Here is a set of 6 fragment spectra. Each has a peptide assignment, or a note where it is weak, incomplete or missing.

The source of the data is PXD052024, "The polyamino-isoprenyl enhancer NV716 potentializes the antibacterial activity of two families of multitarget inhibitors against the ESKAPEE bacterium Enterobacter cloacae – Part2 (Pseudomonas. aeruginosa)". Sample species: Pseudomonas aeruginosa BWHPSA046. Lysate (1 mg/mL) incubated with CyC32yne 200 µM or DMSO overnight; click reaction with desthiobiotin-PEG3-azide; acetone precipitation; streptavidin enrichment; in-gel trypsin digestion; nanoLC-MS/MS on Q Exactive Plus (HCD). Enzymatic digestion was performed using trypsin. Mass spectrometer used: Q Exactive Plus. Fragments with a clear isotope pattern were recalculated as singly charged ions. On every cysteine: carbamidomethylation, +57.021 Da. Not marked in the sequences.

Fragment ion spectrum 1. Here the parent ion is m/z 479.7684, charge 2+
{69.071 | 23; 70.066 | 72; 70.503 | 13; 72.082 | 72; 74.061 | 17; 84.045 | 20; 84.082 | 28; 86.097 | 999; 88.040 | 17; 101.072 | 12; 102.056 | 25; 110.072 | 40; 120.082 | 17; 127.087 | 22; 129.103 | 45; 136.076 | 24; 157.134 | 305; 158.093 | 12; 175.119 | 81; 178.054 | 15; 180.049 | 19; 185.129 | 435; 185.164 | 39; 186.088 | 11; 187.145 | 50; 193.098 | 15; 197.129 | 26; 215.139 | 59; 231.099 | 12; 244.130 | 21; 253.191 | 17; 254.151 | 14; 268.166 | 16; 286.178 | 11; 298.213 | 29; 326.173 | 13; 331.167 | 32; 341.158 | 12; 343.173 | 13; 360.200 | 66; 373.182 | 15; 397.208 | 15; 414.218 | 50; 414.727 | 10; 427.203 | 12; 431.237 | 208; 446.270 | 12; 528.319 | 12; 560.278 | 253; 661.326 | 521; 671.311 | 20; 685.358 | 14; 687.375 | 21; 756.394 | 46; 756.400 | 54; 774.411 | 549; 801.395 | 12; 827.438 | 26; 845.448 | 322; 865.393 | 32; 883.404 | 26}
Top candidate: IALTEAGQR, 99%
Elemental formula: C40H71N13O14
Monoisotopic mass: 957.5243 Da
Precursor mass error: -2.2 ppm
Matched intensity: 84%
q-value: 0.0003
Assigned peaks:
* 175.119 = y1
* 360.200 = y3
* 431.237 = y4
* 560.278 = y5
* 661.326 = y6
* 331.167 = y6 2+
* 774.411 = y7
* 845.448 = y8
* 185.129 = b2
* 298.213 = b3
* 158.093 = y1-NH3
* 343.173 = y3-NH3
* 756.400 = y7-H2O
* 827.438 = y8-H2O
* 414.218 = y8-H2O 2+
* 157.134 = a2
* 186.088 = int. GQ
* 187.145 = int. LT-CO
* 197.129 = int. LT-H2O
* 215.139 = int. LT
* 231.099 = int. TE
* 268.166 = int. ALT-H2O
* 286.178 = int. ALT
* 74.061 = immonium T
* 84.045 = immonium E-H2O
* 86.097 = immonium L/I
* 101.072 = immonium Q
* 102.056 = immonium E

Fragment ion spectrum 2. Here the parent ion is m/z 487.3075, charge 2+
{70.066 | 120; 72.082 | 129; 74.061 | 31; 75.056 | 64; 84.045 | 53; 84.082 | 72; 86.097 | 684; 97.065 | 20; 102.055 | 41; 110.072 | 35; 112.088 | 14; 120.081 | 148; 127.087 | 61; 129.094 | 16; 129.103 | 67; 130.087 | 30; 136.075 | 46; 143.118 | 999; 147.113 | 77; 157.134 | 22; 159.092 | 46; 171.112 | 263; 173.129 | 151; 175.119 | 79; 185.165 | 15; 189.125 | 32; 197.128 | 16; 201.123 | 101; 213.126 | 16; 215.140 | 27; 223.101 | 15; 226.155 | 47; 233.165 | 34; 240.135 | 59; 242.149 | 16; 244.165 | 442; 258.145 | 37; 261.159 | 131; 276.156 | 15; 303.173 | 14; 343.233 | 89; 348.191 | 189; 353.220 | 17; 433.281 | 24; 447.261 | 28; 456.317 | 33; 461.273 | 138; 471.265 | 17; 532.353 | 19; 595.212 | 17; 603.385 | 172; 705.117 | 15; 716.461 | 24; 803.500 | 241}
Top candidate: GISLFIVPK, 50%; alternatively GISLFLVPK, 50%
These differ only by I and L, which have the same mass.
Assigned peaks (top candidate):
* 147.113 = y1
* 244.165 = y2
* 343.233 = y3
* 456.317 = y4
* 603.385 = y5
* 803.500 = y7
* 171.112 = b2
* 258.145 = b3
* 129.103 = y1-H2O
* 130.087 = y1-NH3
* 226.155 = y2-H2O
* 240.135 = b3-H2O
* 353.220 = b4-H2O
* 143.118 = a2
* 173.129 = int. IS-CO
* 197.128 = int. VP
* 201.123 = int. IS
* 233.165 = int. LF-CO
* 261.159 = int. LF
* 348.191 = int. SLF
* 461.273 = int. ISLF
* 70.066 = immonium P
* 72.082 = immonium V
* 84.082 = immonium K-NH3
* 86.097 = immonium L/I
* 120.081 = immonium F

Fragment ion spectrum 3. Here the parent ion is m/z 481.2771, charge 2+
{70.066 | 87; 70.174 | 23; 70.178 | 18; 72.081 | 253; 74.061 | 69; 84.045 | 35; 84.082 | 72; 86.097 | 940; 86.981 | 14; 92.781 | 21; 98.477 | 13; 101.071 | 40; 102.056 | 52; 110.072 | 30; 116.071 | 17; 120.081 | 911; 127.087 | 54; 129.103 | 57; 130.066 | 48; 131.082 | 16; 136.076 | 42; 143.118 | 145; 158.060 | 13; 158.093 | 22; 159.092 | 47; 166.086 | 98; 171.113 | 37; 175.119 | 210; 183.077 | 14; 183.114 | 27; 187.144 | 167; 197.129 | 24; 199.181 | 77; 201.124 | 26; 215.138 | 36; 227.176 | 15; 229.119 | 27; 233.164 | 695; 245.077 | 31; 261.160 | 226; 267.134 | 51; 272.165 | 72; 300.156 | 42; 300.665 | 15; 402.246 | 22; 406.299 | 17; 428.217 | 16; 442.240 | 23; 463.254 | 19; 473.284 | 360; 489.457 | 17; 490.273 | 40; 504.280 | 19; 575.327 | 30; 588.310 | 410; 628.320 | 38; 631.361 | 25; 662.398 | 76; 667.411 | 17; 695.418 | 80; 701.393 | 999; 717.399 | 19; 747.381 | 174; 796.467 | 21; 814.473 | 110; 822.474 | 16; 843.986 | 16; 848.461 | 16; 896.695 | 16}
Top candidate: FLLDAQVR, 99%
Elemental formula: C44H72N12O12
Monoisotopic mass: 960.5393 Da
Precursor mass error: +0.4 ppm
Matched intensity: 72%
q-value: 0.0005
Taxon: Pseudomonas aeruginosa
Assigned peaks:
* 175.119 = y1
* 402.246 = y3
* 473.284 = y4
* 588.310 = y5
* 701.393 = y6
* 814.473 = y7
* 261.160 = b2
* 158.093 = y1-NH3
* 796.467 = y7-H2O
* 233.164 = a2
* 199.181 = int. LL-CO
* 201.124 = int. LD-CO
* 227.176 = int. LL
* 229.119 = int. LD
* 300.156 = int. LDA
* 428.217 = int. LDAQ
* 72.081 = immonium V
* 84.045 = immonium Q-NH3
* 86.097 = immonium L/I
* 101.071 = immonium Q
* 120.081 = immonium F

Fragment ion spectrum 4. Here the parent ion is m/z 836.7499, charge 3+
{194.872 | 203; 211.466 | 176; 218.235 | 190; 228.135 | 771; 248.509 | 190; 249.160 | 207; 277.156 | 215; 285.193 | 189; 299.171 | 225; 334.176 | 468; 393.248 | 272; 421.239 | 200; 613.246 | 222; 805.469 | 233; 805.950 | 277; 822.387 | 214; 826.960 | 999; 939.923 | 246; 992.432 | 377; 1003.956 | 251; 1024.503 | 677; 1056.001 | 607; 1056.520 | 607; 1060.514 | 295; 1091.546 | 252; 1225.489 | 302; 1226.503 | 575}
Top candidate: VAGVAPGFIETEM[+15.9949]TAGM[+15.9949]KPEALEK, 55%; alternatively another sequence or form, 45%
Assigned peaks:
* 1056.001 = y19 2+
* 1091.546 = y20 2+
* 228.135 = b3
* 1060.514 = b21 2+
* 299.171 = int. AGVA

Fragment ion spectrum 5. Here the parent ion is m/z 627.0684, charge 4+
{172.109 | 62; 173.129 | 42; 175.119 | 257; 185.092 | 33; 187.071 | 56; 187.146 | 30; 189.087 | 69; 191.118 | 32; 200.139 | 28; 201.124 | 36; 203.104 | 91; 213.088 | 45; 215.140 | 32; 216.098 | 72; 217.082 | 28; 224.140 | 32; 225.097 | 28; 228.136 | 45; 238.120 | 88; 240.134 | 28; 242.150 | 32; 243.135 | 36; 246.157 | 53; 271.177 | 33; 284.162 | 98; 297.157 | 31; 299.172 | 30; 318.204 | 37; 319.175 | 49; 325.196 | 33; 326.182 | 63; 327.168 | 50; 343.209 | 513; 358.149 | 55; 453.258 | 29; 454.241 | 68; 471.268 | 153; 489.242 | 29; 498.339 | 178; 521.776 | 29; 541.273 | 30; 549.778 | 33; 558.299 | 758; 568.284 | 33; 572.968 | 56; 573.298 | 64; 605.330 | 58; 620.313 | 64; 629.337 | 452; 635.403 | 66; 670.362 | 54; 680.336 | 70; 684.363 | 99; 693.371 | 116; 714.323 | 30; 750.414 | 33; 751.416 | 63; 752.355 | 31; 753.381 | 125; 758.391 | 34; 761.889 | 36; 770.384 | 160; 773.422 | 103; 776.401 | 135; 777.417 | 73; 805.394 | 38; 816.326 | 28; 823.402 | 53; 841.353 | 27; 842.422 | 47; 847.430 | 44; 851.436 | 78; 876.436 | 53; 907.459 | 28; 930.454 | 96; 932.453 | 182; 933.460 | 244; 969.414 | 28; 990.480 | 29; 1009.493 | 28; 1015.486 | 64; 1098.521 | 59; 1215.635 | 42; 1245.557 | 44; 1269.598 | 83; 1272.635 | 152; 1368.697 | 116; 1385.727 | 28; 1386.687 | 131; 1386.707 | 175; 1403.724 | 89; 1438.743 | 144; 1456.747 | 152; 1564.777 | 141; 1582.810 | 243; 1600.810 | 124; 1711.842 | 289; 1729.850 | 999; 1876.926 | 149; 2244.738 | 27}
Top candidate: ETLDGHVAALHAGLASGEFASQPAR, 99%
Elemental formula: C108H169N33O36
Monoisotopic mass: 2504.2408 Da
Precursor mass error: +1.5 ppm
Matched intensity: 57%
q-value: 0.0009
Assigned peaks:
* 175.119 = y1
* 246.157 = y2
* 343.209 = y3
* 172.109 = y3 2+
* 471.268 = y4
* 558.299 = y5
* 629.337 = y6
* 776.401 = y7
* 752.355 = b7
* 823.402 = b8
* 1272.635 = b13
* 1385.727 = b14
* 693.371 = b14 2+
* 1456.747 = b15
* 1600.810 = b17
* 1729.850 = b18
* 1876.926 = b19
* 326.182 = y3-NH3
* 453.258 = y4-H2O
* 454.241 = y4-NH3
* 541.273 = y5-NH3
* 758.391 = y7-H2O
* 213.088 = b2-H2O
* 805.394 = b8-H2O
* 684.363 = b14-H2O 2+
* 1438.743 = b15-H2O
* 1582.810 = b17-H2O
* 1711.842 = b18-H2O
* 203.104 = a2
* 187.071 = int. GE
* 187.146 = int. TL-CO
* 215.140 = int. TL
* 216.098 = int. SQ
* 242.150 = int. VAA
* 297.157 = int. QPA

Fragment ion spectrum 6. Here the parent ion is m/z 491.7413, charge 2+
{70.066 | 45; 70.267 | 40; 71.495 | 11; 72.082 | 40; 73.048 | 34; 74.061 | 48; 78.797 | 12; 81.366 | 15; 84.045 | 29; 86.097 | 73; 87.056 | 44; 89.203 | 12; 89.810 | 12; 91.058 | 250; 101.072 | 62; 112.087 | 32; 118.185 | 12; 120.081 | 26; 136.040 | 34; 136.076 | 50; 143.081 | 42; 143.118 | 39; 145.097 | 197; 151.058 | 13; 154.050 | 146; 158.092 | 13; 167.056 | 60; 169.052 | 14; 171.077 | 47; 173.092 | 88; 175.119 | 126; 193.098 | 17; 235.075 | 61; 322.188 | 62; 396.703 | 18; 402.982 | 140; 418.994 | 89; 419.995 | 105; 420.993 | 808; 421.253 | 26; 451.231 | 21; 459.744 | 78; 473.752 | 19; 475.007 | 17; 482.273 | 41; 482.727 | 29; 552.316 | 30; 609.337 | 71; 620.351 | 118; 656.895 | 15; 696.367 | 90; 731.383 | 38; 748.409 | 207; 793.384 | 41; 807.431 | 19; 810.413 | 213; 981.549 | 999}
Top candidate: SM[+15.9949]QQAVFR, 90%
Elemental formula: C41H67N13O13S
Monoisotopic mass: 981.4702 Da
Precursor mass error: -2.2 ppm
Matched intensity: 19%
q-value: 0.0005
Taxon: Pseudomonas aeruginosa
Assigned peaks:
* 175.119 = y1
* 322.188 = y2
* 421.253 = y3
* 620.351 = y5
* 748.409 = y6
* 235.075 = b2
* 158.092 = y1-NH3
* 731.383 = y6-NH3
* 171.077 = b2-CH4SO
* 459.744 = precursor-CH4SO 2+
* 72.082 = immonium V
* 84.045 = immonium Q-NH3
* 101.072 = immonium Q
* 112.087 = immonium R-NH3
* 120.081 = immonium F